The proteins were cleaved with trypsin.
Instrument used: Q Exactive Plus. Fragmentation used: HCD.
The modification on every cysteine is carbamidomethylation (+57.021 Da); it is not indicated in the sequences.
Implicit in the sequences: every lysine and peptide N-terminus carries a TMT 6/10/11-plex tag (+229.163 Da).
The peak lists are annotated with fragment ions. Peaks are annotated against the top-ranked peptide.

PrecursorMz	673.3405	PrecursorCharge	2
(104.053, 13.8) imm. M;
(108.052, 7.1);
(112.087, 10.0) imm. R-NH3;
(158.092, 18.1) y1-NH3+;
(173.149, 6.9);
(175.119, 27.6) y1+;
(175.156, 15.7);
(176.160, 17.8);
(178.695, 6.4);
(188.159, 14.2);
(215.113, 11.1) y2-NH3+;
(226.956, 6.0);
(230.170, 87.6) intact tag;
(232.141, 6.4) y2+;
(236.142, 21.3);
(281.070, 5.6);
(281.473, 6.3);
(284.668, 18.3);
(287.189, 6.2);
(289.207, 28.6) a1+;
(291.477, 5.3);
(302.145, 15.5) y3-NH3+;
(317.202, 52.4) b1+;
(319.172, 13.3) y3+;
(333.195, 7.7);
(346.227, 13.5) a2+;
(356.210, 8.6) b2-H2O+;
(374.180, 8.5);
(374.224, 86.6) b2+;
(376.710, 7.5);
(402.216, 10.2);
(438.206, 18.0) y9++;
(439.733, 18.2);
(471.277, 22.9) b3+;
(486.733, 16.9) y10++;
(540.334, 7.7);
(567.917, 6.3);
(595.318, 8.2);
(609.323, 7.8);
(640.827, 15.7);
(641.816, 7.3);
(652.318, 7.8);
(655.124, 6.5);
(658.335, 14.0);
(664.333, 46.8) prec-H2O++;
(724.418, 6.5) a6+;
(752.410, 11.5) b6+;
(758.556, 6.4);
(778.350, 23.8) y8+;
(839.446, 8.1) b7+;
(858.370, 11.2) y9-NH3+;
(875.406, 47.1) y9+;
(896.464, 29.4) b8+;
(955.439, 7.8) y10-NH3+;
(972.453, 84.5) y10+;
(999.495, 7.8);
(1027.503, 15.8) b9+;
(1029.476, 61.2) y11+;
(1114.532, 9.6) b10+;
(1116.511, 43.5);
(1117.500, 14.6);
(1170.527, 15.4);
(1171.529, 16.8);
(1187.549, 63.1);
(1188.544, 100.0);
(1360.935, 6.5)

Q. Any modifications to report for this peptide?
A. No, nothing to report.

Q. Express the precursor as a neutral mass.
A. The expression (m/z − 1.00728) × 2 evaluates to 1344.666 Da.

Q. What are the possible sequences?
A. SGPPPSSGMSGR
Est. probability: 99%

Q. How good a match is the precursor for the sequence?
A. Calc. m/z 673.3402, error +0.4 ppm.

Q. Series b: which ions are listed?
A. b1, b2, b3, b6, b7, b8, b9 and b10.

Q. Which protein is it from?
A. SWAN ribonucleoprotein (Q6XD56), residues 105 to 116 (not unique: other genes encoding it, 1).